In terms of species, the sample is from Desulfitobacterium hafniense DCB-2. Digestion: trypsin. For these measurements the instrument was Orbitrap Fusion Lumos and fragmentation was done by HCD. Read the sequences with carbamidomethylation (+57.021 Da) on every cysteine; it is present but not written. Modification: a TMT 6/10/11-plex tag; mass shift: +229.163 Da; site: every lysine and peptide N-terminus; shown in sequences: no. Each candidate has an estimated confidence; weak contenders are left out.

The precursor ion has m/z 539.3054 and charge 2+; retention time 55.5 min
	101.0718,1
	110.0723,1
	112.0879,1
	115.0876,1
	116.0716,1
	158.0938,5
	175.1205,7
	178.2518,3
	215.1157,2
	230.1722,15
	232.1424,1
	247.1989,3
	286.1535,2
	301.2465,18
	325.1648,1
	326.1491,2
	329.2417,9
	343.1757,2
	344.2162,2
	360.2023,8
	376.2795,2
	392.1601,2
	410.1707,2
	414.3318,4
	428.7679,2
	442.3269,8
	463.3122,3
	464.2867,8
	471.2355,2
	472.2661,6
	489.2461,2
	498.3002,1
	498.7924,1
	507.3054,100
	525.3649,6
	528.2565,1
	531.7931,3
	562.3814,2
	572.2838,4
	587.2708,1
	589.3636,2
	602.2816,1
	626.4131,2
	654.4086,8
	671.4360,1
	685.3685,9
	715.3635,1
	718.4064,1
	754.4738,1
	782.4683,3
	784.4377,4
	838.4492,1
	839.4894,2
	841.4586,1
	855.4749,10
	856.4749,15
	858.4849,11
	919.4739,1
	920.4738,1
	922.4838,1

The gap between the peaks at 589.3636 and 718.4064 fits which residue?
The gap amounts to 129.0428; the matching residue is glutamate (E) at residue mass 129.0426.

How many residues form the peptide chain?
7 amino acid residues.

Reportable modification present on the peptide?
Yes. To be listed: oxidation on M3.

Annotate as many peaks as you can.
101.0718: immonium Q, 112.0879: immonium R-NH3, 158.0938: y1-NH3, 175.1205: y1, 215.1157: y2-NH3, 230.1722: intact tag, 232.1424: y2, 301.2465: a1, 329.2417: b1, 343.1757: y3-NH3, 360.2023: y3, 414.3318: a2, 442.3269: b2, 471.2355: y4-H2O, 489.2461: y4, 507.3054: precursor-CH4SO^2, 525.3649: b3-CH4SO, 572.2838: y5-CH4SO, 589.3636: b3, 654.4086: b4-CH4SO, 685.3685: y6-CH4SO, 718.4064: b4, 782.4683: b5-CH4SO, 839.4894: b6-CH4SO

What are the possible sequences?
VLM[+15.9949]EQGR (firm, 99%)

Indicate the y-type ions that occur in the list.
y1, y2, y3 and y4.

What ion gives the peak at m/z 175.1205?
The ion y1 accounts for m/z 175.1205: the last residue (R), charge 1+.